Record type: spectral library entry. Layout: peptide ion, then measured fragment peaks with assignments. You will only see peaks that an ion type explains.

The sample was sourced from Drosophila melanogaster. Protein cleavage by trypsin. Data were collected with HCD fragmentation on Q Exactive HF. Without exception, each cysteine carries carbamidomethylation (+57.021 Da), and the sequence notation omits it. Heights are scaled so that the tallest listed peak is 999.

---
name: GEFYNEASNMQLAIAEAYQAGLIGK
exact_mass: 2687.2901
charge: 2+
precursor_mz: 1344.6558
ms2:
  204.135: 440  # y2
  244.092: 93  # int NE
  315.132: 71  # int NEA
  317.217: 354  # y3
  334.139: 251  # b3
  370.207: 70  # int QAGL
  425.182: 74  # int FYN
  487.325: 551  # y5
  554.228: 64  # int EFYN
  558.359: 488  # y6
  594.223: 83  # b5-NH3
  669.397: 111  # y7-NH3
  686.416: 348  # y7
  723.265: 84  # b6-NH3
  740.291: 228  # b6
  794.295: 107  # b7-NH3
  811.326: 104  # b7
  849.485: 382  # y8
  920.519: 408  # y9
  1049.560: 347  # y10
  1120.602: 999  # y11
  1126.420: 91  # b10-NH3
  1233.695: 615  # y12
  1304.727: 810  # y13
  1417.818: 440  # y14
  1545.844: 317  # y15
  1676.905: 120  # y16
  1790.947: 84  # y17
  1877.971: 278  # y18
  1949.015: 158  # y19
  1950.015: 241  # y19 13C
Confidence: very high, 99%

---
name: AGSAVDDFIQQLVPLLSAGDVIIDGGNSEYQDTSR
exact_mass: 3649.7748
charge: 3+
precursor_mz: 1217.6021
ms2:
  262.152: 115  # y2
  324.228: 183  # int PLL
  363.201: 266  # y3
  411.258: 87  # int PLLS
  478.224: 148  # y4
  606.281: 120  # y5
  769.349: 153  # y6
  876.397: 93  # b9
  985.433: 165  # y8
  986.429: 165  # y8 13C
  1099.471: 289  # y9
  1132.523: 329  # b11
  1156.493: 134  # y10
  1157.500: 149  # y10 13C
  1213.519: 999  # y11
  1228.580: 152  # b12-NH3
  1245.607: 488  # b12
  1326.677: 117  # b13-H2O
  1328.536: 862  # y12
  1344.672: 579  # b13
  1441.618: 834  # y13
  1554.720: 679  # y14
  1825.804: 124  # y17
Confidence: very high, 99%

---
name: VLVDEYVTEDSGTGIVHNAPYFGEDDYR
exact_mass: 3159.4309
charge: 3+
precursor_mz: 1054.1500
ms2:
  245.078: 280  # int DE
  293.112: 74  # int EY
  338.182: 976  # y2
  344.145: 326  # int VDE
  408.142: 132  # int DEY
  453.209: 285  # y3
  457.231: 127  # int LVDE
  507.207: 426  # int VDEY
  556.301: 85  # b5
  719.362: 98  # b6
  742.310: 104  # y12²⁺
  754.303: 104  # y6
  999.453: 208  # y18²⁺
  1000.483: 71  # b19²⁺
  1056.962: 242  # y19²⁺
  1161.489: 999  # y9
  1172.022: 625  # y21²⁺
  1221.546: 225  # y22²⁺
  1232.525: 356  # y10
  1303.091: 68  # y23²⁺
  1346.567: 420  # y11
  1483.626: 582  # y12
  1582.678: 241  # y13
Confidence: very high, 99%

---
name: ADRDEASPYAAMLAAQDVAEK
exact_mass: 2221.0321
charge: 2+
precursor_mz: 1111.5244
ms2:
  244.093: 75  # int QD
  258.145: 371  # y2-H2O
  276.155: 336  # y2
  315.130: 204  # int AQD
  332.160: 77  # int PYA
  343.168: 107  # b3
  347.192: 924  # y3
  386.165: 71  # int AAQD
  446.261: 824  # y4
  458.201: 205  # b4
  561.289: 441  # y5
  574.254: 486  # b11²⁺
  587.246: 179  # b5
  630.289: 77  # a6
  639.776: 431  # b12²⁺
  658.281: 379  # b6
  671.334: 75  # y6-H2O
  672.320: 78  # y6-NH3
  689.347: 310  # y6
  696.317: 307  # b13²⁺
  727.299: 79  # b7-H2O
  731.835: 200  # b14²⁺
  745.311: 736  # b7
  760.385: 682  # y7
  831.425: 583  # y8
  888.905: 106  # b17²⁺
  944.501: 309  # y9
  1005.431: 279  # b9
  1018.485: 467  # y19²⁺
  1048.473: 103  # a10
  1075.547: 262  # y10
  1076.471: 527  # b10
  1102.533: 109  # parent-H2O²⁺
  1103.016: 212  # parent-NH3²⁺
  1146.582: 254  # y11
  1147.502: 756  # b11
  1217.605: 82  # y12
  1278.536: 687  # b12
  1363.630: 383  # a13
  1391.624: 683  # b13
  1434.667: 98  # a14
  1462.660: 746  # b14
  1477.735: 365  # y14
  1505.706: 109  # a15
  1533.712: 501  # b15
  1661.760: 314  # b16
  1776.792: 999  # b17
  1875.880: 371  # b18
  1946.903: 239  # b19
  2075.913: 187  # b20
Confidence: very high, 99%

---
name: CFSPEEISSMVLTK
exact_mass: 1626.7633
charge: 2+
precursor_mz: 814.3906
ms2:
  120.081: 558  # immonium F
  129.102: 153  # y1-H2O
  130.086: 93  # y1-NH3
  133.043: 70  # a1
  147.113: 196  # y1
  199.108: 96  # int PE-CO
  207.114: 61  # int FS-CO
  217.098: 64  # int FS-H2O
  227.103: 187  # int PE
  235.110: 92  # int FS
  248.161: 186  # y2
  280.112: 999  # a2
  308.106: 565  # b2
  356.147: 324  # int PEE
  361.243: 158  # y3
  377.131: 48  # b3-H2O
  395.138: 733  # b3
  460.313: 57  # y4
  469.228: 91  # int PEEI
  556.259: 68  # int PEEIS
  765.416: 373  # y7
  878.500: 93  # y8
  1007.545: 90  # y9
  1136.583: 78  # y10
  1233.648: 572  # y11
  1320.683: 297  # y12
Confidence: very high, 99%